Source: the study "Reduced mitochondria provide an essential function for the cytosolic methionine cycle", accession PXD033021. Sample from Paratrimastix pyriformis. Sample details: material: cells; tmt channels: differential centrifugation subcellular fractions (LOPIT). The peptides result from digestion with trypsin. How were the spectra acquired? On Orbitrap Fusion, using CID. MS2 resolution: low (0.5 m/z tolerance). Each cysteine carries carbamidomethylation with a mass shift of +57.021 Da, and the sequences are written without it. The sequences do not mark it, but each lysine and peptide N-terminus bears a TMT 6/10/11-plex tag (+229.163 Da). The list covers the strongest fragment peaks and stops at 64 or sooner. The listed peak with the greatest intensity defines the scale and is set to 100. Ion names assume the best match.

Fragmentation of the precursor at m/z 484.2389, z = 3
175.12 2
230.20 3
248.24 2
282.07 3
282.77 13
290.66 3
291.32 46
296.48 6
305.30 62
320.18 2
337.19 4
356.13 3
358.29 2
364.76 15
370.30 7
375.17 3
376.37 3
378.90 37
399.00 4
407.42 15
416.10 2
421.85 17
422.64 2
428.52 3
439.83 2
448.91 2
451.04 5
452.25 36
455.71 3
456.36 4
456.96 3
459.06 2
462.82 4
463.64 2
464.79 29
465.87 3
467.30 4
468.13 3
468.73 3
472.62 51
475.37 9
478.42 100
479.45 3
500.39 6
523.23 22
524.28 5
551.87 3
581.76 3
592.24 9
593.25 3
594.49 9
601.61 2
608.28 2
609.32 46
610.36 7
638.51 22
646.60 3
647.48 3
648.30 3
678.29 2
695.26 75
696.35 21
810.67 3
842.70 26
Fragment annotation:
- 478.42: precursor-H2O^3
- 695.26: y6
- 305.30: b3^2
- 609.32: b3
- 378.90: b4^2
- 452.25: y3
- 464.79: b6^2
- 523.23: y4
- 638.51: y5
- 696.35: y6 13C
- 421.85: y7^2
- 407.42: b5^2
- 592.24: b3-NH3
- 610.36: b3 13C
- 500.39: b7^2
- 524.28: y4 13C
- 581.76: b8^2
- 593.25: b3-NH3 13C
- 358.29: b1
- 175.12: y1
Assignment: QNHFGDAYNR (0.99)
Molecular formula: C60[13C]4H92N19[15N]O19
Share of listed intensity explained: 65%
Bond coverage: 8 of 9
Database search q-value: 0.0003
Source protein: Uncharacterized protein (PAPYR_2294, A0ABQ8UQ11)
Protein positions: 14-23
Organism: Paratrimastix pyriformis
Precursor neutral mass: 1449.695 Da
Order not shown by the fragments: N2-H3